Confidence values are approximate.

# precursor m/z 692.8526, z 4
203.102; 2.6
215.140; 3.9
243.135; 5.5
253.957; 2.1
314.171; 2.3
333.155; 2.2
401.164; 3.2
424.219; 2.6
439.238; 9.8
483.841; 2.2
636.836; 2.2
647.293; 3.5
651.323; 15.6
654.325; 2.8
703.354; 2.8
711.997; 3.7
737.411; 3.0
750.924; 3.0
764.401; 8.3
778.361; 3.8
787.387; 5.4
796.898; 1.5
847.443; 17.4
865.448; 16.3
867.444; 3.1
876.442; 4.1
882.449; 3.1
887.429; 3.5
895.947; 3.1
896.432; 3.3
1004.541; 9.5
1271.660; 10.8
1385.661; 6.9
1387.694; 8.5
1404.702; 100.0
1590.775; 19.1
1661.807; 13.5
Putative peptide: PPMLPDLTLEAWPSTDKTKREEVD 0.99
Mods: none
Calculated monoisotopic mass: 2767.3738 Da
Precursor mass error: +2.7 ppm
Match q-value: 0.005
Source protein: Amelogenin, X isoform (AMELX, Q99217)
Location: 168-191
Species: Homo sapiens
Observed mass: 2767.381 Da
Fragment assignments: 1404.702 is y12 | 1590.775 is y13 | 847.443 is b8-H2O | 865.448 is b8 | 651.323 is b6 | 1661.807 is y14 | 439.238 is b4 | 1004.541 is y8 | 1387.694 is y12-NH3 | 764.401 is b7 | 243.135 is internal LE | 787.387 is y13-NH3++ | 876.442 is y7 | 215.140 is internal LT | 887.429 is y15-NH3++ | 647.293 is y5 | 401.164 is internal PSTD | 895.947 is y15++ | 654.325 is y11++ | 314.171 is internal LEA

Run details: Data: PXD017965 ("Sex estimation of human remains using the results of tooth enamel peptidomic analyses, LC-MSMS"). The material is from Homo sapiens. Conditions of this sample: material: tooth enamel (archaeological remains). Proteolytic digestion was not part of the sample preparation. Data acquired on Q Exactive.